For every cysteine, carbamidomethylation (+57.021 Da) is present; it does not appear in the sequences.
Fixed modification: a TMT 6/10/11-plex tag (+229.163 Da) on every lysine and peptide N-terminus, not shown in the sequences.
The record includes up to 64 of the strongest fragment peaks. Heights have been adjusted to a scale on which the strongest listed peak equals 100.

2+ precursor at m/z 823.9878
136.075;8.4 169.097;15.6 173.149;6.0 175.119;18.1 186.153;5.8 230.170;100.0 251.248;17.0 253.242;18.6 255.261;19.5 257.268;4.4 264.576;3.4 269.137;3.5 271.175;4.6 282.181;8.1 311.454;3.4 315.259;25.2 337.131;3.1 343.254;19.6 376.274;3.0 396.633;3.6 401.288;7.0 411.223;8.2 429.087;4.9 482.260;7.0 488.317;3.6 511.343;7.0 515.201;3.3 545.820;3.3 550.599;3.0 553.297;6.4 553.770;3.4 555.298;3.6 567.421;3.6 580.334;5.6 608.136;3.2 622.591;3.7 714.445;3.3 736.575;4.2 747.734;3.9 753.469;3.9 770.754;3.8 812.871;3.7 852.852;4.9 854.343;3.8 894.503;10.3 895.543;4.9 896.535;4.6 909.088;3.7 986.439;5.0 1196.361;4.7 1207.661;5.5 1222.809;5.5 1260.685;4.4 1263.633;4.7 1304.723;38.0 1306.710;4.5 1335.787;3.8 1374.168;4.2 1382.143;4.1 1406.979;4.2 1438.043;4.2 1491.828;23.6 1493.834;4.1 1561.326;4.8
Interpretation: LPALEAAYTSILR
ID confidence: secure, 99%
Alternatives: none
Molecular formula: C73[13C]4H128N17[15N]O21
Precursor error: +0.3 ppm
Observed mass: 1645.961 Da
Interpreted peaks:
y1: 175.119
y3: 401.288
y4: 488.317
y8: 894.503
y11: 1207.661
y12: 1304.723
b1: 343.254
b3: 511.343
b5: 753.469
b7: 895.543
y2-NH3: 271.175
a1: 315.259
internal-PAL: 282.181
internal-PALE: 411.223
internal-PALEA: 482.260
internal-PALEAA: 553.297
imm. Y: 136.075
cleaved tag: 230.170

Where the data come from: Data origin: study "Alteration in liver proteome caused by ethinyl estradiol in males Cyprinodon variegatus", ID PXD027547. Taxonomy: Cyprinodon variegatus. Conditions of this sample: run type: fraction series; material: liver; sex: male; TMT mix: 5 ethinyl estradiol 100 ng/L pools and 5 solvent control (DMSO) pools; time: 7 days exposure. Digested with trypsin. The instrument in this experiment was LTQ Orbitrap Elite.